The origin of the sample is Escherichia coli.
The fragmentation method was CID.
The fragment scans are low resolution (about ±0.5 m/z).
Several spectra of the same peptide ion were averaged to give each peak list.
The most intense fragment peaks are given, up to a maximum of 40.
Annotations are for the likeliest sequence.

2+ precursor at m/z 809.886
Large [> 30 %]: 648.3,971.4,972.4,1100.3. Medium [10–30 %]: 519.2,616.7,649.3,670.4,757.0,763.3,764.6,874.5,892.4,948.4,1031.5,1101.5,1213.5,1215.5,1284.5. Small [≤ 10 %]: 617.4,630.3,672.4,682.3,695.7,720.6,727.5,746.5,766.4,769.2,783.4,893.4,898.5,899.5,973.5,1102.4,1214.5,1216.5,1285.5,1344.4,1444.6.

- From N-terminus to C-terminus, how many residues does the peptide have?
  The peptide is 13 residues long.

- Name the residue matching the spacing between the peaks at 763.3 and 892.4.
  The gap is 129.1, which matches glutamate (E), residue mass 129.0.

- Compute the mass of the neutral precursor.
  That works out to 1617.757 Da: (m/z − 1.00728) × 2.

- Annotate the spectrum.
  y4 = 519.2; y5 = 648.3; y6 = 763.3; y7 = 892.4; y10²⁺ = 616.7; b6 = 727.5; b8 = 971.4; b9 = 1100.3; b10 = 1213.5; b11 = 1284.5; b12 = 1444.6; y5-H2O = 630.3; y8-NH3 = 1031.5; y10-NH3 = 1215.5; y11-H2O²⁺ = 672.4; y5+i = 649.3; y7+i = 893.4; b8+i = 972.4; b9+i = 1101.5; y10-NH3+i = 1216.5; b11+i = 1285.5

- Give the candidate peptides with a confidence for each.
  AWEALREDEIAC(cam)R
Assignment confidence: almost certain, 99%